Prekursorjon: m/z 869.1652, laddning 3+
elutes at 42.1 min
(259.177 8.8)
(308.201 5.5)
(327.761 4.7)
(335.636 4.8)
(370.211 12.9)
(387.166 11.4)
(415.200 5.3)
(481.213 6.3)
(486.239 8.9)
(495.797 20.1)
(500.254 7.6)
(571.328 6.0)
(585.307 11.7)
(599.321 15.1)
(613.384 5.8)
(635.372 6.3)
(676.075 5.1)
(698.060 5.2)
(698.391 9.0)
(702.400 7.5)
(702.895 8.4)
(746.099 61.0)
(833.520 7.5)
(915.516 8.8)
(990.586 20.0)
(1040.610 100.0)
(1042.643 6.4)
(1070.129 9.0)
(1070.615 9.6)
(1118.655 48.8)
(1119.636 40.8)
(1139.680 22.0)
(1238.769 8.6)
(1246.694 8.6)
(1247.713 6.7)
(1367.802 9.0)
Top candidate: ALGQPPLVVVLDGIQDPHNLGAIIR
Assignment confidence: toss-up
Next best: none found
Fragment annotation: 1118.655 is y21(2+); 495.797 is y9(2+); 990.586 is y9; 370.211 is b4; 1070.129 is y20(2+); 915.516 is y17(2+); 702.895 is y13(2+) isotope; 702.400 is y13(2+); 308.201 is internal PPL

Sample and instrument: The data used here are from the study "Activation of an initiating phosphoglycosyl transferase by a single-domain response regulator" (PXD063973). Sample source (organism): Myxococcus xanthus DK 1622. Recorded for this sample: strain: DK1622 background; material: cells. The digesting enzyme was trypsin. MS instrument: Orbitrap Exploris 480 | fragmentation: HCD.